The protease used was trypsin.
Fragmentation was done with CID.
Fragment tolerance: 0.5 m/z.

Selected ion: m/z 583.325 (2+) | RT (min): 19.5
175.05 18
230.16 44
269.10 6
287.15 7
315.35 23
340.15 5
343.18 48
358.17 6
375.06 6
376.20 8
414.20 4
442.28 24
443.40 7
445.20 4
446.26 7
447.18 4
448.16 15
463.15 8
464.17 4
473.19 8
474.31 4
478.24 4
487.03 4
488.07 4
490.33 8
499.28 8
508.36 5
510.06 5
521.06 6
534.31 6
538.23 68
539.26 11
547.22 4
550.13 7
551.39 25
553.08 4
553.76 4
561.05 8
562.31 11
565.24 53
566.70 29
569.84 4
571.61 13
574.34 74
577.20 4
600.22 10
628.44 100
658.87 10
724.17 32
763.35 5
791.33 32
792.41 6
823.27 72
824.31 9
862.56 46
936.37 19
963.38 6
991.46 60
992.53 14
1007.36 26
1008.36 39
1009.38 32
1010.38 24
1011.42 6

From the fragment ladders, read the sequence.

Precursor (2+) at m/z 583.325: neutral mass 1164.635 Da.

The y ions, taken from the C-terminus, build up from water plus a proton (19.018):
y1 175.05: +156.03 = R
y3 375.06: +200.01 = possibly A + E, or L/I + S, or T + V (order not shown)
y4 538.23: +163.17 = Y
y? 724.17: +185.94 = possibly W, or A + D, or E + G, or S + V (order not shown)
y? 823.27: +99.10 = V
End of the y ladder to MH+: 342.37 = L/I with the terminal +229.16

The b-ion series, read from the N-terminus, with a start of 1.007 (one proton):
b1 343.18: +342.17 = L/I with the terminal +229.16
b2 442.28: +99.10 = V
b3 499.28: +57.00 = G
b4 628.44: +129.16 = E
b5 791.33: +162.89 = Y
b6 862.56: +71.23 = A
b7 991.46: +128.90 = E
Last b -> MH+ - H2O (whole peptide): 156.17 = R

[TMT6plex]-IVGEYAER matches; calculated mass 1164.634 Da. Telling L from I takes more than these masses.

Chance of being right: 99%
Ion assignments:
m/z 628.44: b_4
m/z 574.34: p-18^2
m/z 823.27: y_7
m/z 538.23: y_4
m/z 991.46: b_7
m/z 343.18: b_1
m/z 862.56: b_6
m/z 724.17: y_6
m/z 791.33: b_5
m/z 442.28: b_2
m/z 175.05: y_1
m/z 992.53: b_7 13C
m/z 539.26: y_4 13C
m/z 824.31: y_7 13C
m/z 499.28: b_3
m/z 443.40: b_2 13C
m/z 287.15: y_2-17
m/z 358.17: y_3-17
m/z 375.06: y_3
m/z 792.41: b_5 13C
m/z 763.35: a_5
m/z 414.20: a_2